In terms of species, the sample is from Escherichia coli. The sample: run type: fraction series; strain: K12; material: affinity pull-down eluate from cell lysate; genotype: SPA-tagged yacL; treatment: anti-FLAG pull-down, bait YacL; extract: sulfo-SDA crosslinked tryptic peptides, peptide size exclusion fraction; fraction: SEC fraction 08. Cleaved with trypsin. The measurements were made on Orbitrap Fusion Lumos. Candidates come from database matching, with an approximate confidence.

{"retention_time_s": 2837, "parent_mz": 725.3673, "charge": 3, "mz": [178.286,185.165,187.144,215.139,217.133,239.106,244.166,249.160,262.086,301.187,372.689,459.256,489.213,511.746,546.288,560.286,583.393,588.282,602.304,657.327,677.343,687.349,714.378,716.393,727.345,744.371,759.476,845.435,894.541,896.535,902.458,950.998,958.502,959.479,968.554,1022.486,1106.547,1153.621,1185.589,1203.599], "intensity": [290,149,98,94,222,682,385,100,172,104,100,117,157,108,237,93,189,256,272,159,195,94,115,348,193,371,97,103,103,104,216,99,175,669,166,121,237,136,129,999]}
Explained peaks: y2 +PK at 244.166; y3 +G at 301.187; y5 +GT at 459.256; y6 +S at 546.288; y8 +GL at 716.393; y9 +E at 845.435; y10 +G at 902.458; y11 +G at 959.479; y12 +F at 1106.547; y13 +P at 1203.599; y13++ at 602.304; b2 +NM(ox) at 262.086; b5 +VGA at 489.213; b6 +V at 588.282; b7 +V at 687.349; b8 +G at 744.371; y13-H2O at 1185.589; y14-H2O++ at 657.327; b8-NH3 at 727.345; a6 at 560.286
Matches: {"NM(ox)VGAVVGVQPFGGEGLSGTGPK": 0.99}
Mods: oxidation on M2
Calculated monoisotopic mass: 2173.0838 Da
Intensity explained: 61%
Bond coverage: 15 of 22
Source protein: Bifunctional protein PutA (putA, P09546)
Protein positions: 1077-1099
Order not shown by the fragments: N1-M2, V3-A5, V9-Q10, G16-L17, G19-T20, P22-K23